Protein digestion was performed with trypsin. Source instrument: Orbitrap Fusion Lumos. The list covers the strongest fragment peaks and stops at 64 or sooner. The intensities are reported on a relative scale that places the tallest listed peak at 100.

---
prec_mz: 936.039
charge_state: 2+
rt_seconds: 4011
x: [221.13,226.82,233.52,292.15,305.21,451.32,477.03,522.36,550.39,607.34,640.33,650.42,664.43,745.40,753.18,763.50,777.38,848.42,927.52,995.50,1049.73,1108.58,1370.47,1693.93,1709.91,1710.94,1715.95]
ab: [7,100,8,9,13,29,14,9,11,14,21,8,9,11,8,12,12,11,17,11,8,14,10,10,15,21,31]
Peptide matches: {"[TMTpro]-GYDHAFLLQAK[TMTpro]": "very high"}
PTMs: a TMTpro tag on the N-terminus and a TMTpro tag on K11
Formula: C75[13C]14H137N17[15N]4O22
Measured neutral mass: 1870.063 Da
Assigned peaks:
| m/z | ion |
|---|---|
| 305.21 | cleaved tag |
| 451.32 | y1 |
| 522.36 | y2 |
| 640.33 | b3 |
| 650.42 | y3 |
| 763.50 | y4 |
| 777.38 | b4 |
| 848.42 | b5 |
| 927.52 | precursor-NH3^2 |
| 995.50 | b6 |
| 1108.58 | b7 |